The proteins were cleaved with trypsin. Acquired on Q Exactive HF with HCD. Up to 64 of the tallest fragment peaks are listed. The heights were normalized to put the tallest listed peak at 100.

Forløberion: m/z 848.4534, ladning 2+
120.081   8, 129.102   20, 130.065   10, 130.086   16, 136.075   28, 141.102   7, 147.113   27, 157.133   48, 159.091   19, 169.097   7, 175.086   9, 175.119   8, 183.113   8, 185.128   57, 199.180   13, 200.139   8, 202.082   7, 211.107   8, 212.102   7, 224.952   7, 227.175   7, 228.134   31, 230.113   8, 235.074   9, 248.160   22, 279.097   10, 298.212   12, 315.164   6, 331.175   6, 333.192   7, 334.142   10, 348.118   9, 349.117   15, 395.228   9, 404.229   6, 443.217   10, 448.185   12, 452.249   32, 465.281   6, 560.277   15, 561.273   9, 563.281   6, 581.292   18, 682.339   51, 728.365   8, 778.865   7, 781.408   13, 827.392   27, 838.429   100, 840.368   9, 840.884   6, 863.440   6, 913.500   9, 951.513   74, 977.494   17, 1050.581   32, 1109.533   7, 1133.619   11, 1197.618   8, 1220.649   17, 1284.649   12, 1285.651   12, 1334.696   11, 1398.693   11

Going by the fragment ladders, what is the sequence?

In neutral form, the 2+ precursor at m/z 848.4534 has a mass of 1694.892 Da.

Reading from the C-terminal end, the y series starts at water plus a proton (19.018):
y1 147.113: +128.095 = K
y2 248.160: +101.047 = T
y3 395.228: +147.068 = F
y4 452.249: +57.021 = G
y5 581.292: +129.043 = E
y6 682.339: +101.047 = T
y7 781.408: +99.069 = V
y8 838.429: +57.021 = G
y9 951.513: +113.084 = L/I
y10 1050.581: +99.068 = V
y11 1197.618: +147.037 = M(+15.99)
y12 1284.649: +87.031 = S
y13 1398.693: +114.044 = N
MH+ - last y ion: 297.21 = an unresolved gap

Reading the b ions from the N-terminus, with a proton (1.007) as the start:
b2 185.128: +184.121 = a gap, perhaps A + L/I
b3 298.212: +113.084 = L/I

So far the sequence reads [184.121]LNSM(+15.99)VLGVTEGFTK, with masses in place of the unread parts. Any L could be I.

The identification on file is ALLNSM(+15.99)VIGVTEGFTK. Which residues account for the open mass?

Gap 184.121 -> AL (184.121)
Peptide mass: 1694.891 Da (calculated).

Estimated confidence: 0.99
Peak identities: imm F 120.081 | y1-H2O 129.102 | y1-NH3 130.086 | y1 147.113 | a2 157.133 | b2 185.128 | LL-CO internal 199.180 | LN-CO internal 200.139 | NS internal 202.082 | LL internal 227.175 | LN internal 228.134 | SM(+15.99) internal 235.074 | y2 248.160 | b3 298.212 | LNS internal 315.164 | SM(+15.99)V internal 334.142 | NSM(+15.99) internal 349.117 | y3 395.228 | NSM(+15.99)V internal 448.185 | y4 452.249 | y5-H2O 563.281 | y5 581.292 | y6 682.339 | b7-NH3 728.365 | y7 781.408 | y8 838.429 | y9 951.513 | y10 1050.581 | y11-CH4SO 1133.619 | y11 1197.618 | y12-CH4SO 1220.649 | y12 1284.649 | y12 13C 1285.651 | y13-CH4SO 1334.696 | y13 1398.693